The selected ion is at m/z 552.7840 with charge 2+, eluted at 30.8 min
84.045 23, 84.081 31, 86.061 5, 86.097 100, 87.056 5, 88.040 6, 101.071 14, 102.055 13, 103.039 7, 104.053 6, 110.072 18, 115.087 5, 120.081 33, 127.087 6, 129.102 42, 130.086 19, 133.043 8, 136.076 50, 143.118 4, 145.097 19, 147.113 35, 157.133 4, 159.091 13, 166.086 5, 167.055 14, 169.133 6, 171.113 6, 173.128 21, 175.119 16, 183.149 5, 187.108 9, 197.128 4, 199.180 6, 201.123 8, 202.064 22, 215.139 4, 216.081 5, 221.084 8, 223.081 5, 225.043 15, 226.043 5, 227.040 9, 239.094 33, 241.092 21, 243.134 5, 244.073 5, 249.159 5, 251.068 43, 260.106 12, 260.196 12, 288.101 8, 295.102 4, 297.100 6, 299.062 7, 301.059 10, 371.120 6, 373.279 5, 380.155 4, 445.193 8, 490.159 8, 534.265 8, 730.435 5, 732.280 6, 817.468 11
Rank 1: [+26.0157]-TC[+57.0215]SDLEIIK [fairly confident, 90%]
Mods: an acetaldehyde adduct on the N-terminus and carbamidomethylation on C2 | Monoisotopic mass: 1103.5533 Da | Backbone bonds with an ion: 6 of 8 | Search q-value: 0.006 | Order not shown by the fragments: T1-C2, L5-E6
Peaks accounted for:
imm. E-H2O	84.045
imm. K-NH3	84.081
imm. L/I	86.097
imm. D	88.040
imm. E	102.055
y1-H2O	129.102
y1-NH3	130.086
imm. C(cam)	133.043
y1	147.113
a2	260.106
y2	260.196
b2	288.101
y3	373.279
SDLE internal	445.193
b4	490.159
y6	730.435
b6	732.280
y7	817.468

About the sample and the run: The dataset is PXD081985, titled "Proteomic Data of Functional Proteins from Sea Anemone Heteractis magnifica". Proteins of the sea anemone Heteractis magnifica tentacle and column were profiled by integrating transcriptome and shotgun proteomics to catalogue venom and functional protein families. This deposit holds tissue proteome runs; the tissues were compared descriptively. Peptides were generated by digestion with trypsin. Which instrument and fragmentation? Q Exactive and HCD.